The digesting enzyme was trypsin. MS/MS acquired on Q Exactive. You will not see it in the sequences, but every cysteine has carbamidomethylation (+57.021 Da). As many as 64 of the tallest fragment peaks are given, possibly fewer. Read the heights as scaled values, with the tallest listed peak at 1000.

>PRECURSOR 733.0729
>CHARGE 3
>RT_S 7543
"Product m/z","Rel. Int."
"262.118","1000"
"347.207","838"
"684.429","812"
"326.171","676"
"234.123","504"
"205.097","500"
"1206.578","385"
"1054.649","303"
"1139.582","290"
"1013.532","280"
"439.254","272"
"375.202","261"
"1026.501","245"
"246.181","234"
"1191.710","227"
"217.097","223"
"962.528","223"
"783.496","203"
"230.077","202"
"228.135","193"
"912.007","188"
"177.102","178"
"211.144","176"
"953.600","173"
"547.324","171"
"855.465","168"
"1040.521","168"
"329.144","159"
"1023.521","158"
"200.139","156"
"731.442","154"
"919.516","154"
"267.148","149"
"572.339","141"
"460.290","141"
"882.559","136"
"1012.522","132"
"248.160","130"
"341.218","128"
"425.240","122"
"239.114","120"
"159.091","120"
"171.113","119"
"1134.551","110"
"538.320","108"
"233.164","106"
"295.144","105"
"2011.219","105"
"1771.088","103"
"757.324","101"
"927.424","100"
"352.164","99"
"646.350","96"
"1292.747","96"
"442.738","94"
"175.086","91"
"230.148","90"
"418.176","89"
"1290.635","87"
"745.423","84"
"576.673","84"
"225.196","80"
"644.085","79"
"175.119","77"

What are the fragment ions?
246.181 [y2], 684.429 [y6], 783.496 [y7], 882.559 [y8], 953.600 [y9], 1054.649 [y10], 1191.710 [y11], 1292.747 [y12], 855.465 [y16++], 912.007 [y17++], 205.097 [b2], 262.118 [b3], 375.202 [b4], 177.102 [a2], 234.123 [a3], 347.207 [a4], 228.135 [int GGI], 326.171 [int PLD], 341.218 [int GGIL], 418.176 [int LSCG], 425.240 [int VPLD], 439.254 [int PLDL], 538.320 [int PLDLV]

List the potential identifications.
1) FGGILSCGLTHTAVVPLDLVK (99%)

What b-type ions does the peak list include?
b2, b3 and b4.

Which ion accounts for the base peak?
m/z 262.118 represents b3, namely the first 3 residues (FGG), charge 1+.

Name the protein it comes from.
Solute carrier family 25 member 3 (slc25a3a, A0A8C4EJT0), residues 65 to 85.

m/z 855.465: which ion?
That's y16++ at m/z 855.465, in other words the last 16 residues (SCGLTHTAVVPLDLVK), charge 2+.